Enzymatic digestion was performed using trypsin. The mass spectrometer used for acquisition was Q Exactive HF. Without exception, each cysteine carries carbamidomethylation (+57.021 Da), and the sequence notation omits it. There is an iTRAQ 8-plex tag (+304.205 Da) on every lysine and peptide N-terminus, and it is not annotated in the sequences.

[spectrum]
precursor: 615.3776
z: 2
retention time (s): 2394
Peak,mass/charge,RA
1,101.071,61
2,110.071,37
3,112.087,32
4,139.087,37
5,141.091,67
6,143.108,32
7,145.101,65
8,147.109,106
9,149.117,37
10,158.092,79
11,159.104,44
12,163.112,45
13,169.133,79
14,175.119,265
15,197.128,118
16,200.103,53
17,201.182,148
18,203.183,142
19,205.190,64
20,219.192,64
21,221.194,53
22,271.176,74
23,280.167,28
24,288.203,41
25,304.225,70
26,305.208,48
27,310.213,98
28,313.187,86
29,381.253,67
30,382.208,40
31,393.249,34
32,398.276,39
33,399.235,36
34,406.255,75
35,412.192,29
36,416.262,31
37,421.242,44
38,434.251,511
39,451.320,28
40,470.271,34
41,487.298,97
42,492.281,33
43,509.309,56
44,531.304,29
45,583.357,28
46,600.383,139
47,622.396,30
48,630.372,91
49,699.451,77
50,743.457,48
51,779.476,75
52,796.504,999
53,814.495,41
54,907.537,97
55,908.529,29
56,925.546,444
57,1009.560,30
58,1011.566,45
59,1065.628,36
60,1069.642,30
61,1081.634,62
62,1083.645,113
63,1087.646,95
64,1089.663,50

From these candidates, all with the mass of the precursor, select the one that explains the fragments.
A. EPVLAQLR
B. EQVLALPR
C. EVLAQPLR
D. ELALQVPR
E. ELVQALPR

Option A. Counting the matched b and y ions gives 12 for A, 3 for B, 4 for C, 3 for D and 3 for E.

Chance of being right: 99%
Fragment annotation: 101.07 imm. Q; 112.09 imm. R-NH3; 158.09 y1-NH3; 169.13 int(PV-CO); 175.12 y1; 197.13 int(PV); 200.10 int(AQ); 271.18 y2-NH3; 288.20 y2; 310.21 int(PVL); 313.19 int(LAQ); 399.24 y3-NH3; 406.26 a1; 416.26 y3; 434.25 b1; 470.27 y4-NH3; 487.30 y4; 509.31 int(PVLAQ); 531.30 b2; 583.36 y5-NH3; 600.38 y5; 622.40 int(PVLAQL); 630.37 b3; 699.45 y6; 743.46 b4; 779.48 y7-NH3; 796.50 y7; 814.50 b5